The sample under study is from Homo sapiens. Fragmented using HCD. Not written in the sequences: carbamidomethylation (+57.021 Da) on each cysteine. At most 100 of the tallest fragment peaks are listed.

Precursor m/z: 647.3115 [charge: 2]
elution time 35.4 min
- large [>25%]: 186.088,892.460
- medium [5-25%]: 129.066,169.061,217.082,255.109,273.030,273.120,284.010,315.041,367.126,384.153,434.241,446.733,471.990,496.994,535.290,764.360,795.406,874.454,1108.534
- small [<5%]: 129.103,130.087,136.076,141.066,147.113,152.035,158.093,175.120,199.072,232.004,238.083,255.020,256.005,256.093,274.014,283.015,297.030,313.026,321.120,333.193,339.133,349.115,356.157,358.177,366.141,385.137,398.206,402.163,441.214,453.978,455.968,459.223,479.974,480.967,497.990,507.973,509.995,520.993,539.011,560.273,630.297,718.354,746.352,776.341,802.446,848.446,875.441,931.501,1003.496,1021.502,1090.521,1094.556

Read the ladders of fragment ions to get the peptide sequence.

The precursor sits at m/z 647.3115 with charge 2+, so the neutral mass is 1292.608 Da.

y fragments, read from the C-terminus, starting with one water and one proton (19.018):
y1 147.113: +128.095 = K
y2 333.193: +186.080 = W
y3 434.241: +101.048 = T
y4 535.290: +101.049 = T
y6 795.406: +260.116 = perhaps L/I + M(+15.99), or P + Y (order unknown)
y7 892.460: +97.054 = P
y8 1021.502: +129.042 = E
y9 1108.534: +87.032 = S
Beyond the last y ion, up to the whole peptide (MH+): 185.08 = perhaps A + N, or G + Q (order unknown)

From a start of one proton (1.007), the b ions read from the N-terminal end:
b2 186.088: +185.081 = perhaps A + N, or G + Q (order unknown)
b3 273.120: +87.032 = S
b4 402.163: +129.043 = E

Result: {185.081}SEP{260.116}TTWK, incomplete where a mass is shown.

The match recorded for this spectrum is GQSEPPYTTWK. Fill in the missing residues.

185.081 Da is GQ, whose residues add up to 185.080.
260.116 Da is PY, whose residues add up to 260.116.
The whole peptide comes to 1292.604 Da, against 1292.608 measured.

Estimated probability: 99%
Ion assignments: {"892.460": "y7", "186.088": "b2", "1108.534": "y9", "446.733": "y7^2", "169.061": "b2-17", "795.406": "y6", "255.109": "b3-18", "384.153": "b4-18", "273.120": "b3", "535.290": "y4", "874.454": "y7-18", "217.082": "internal SE", "434.241": "y3", "1021.502": "y8", "256.093": "b3-17", "560.273": "internal PPYTT", "1003.496": "y8-18", "199.072": "internal SE-18", "333.193": "y2", "136.076": "immonium Y", "129.103": "y1-18", "147.113": "y1", "402.163": "b4", "459.223": "internal PPYT", "385.137": "b4-17", "358.177": "internal PPY", "398.206": "y6^2", "746.352": "internal PPYTTW", "158.093": "a2", "1090.521": "y9-18", "130.087": "y1-17"}